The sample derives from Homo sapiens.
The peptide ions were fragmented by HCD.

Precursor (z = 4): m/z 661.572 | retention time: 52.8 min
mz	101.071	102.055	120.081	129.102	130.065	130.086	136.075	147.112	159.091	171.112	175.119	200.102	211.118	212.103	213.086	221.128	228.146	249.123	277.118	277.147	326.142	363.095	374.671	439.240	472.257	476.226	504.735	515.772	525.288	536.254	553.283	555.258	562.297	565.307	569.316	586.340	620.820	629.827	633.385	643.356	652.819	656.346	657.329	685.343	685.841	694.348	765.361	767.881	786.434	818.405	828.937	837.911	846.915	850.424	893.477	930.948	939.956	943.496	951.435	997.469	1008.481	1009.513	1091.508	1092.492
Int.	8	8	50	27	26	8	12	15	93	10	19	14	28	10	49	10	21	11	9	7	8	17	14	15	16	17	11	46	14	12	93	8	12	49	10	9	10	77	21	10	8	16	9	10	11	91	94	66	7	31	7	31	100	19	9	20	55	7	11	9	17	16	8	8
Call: ARPNNPDWGTFEEVSGNVSPGTRR
Chance of being right: 99%
Modifications: none
Share of listed intensity explained: 82%
Species: Homo sapiens
Measured neutral mass: 2642.259 Da
Ion assignments: y(16)(2+) (846.915), b(7) (765.361), b(5) (553.283), W immonium (159.091), y(13)(2+) (694.348), y(12)(2+) (629.827), y(14)(2+) (767.881), y(17)(2+) (939.956), F immonium (120.081), y(11)(2+) (565.307), internal PD (213.086), y(10)(2+) (515.772), y(16)-18(2+) (837.911), y(15)(2+) (818.405), b(2)-17 (211.118), b(2) (228.146), y(17)-18(2+) (930.948), y(1) (175.119), b(8)(2+) (476.226), y(6)-17 (656.346), y(9)(2+) (472.257), b(4) (439.240), b(7)-17(2+) (374.671), a(5) (525.288), b(5)-17 (536.254), b(8) (951.435), b(9)(2+) (504.735), internal TF (249.123), y(13)-17(2+) (685.841), y(5)-17 (569.316), y(13)-18(2+) (685.343), y(12)-18(2+) (620.820), internal TF-28 (221.128), internal PN (212.103), y(5) (586.340), y(18)(2+) (997.469), internal FE (277.118), E immonium (102.055), b(10)-18 (1091.508), b(10)-17 (1092.492), b(10)(2+) (555.258), y(9) (943.496), b(5)(2+) (277.147)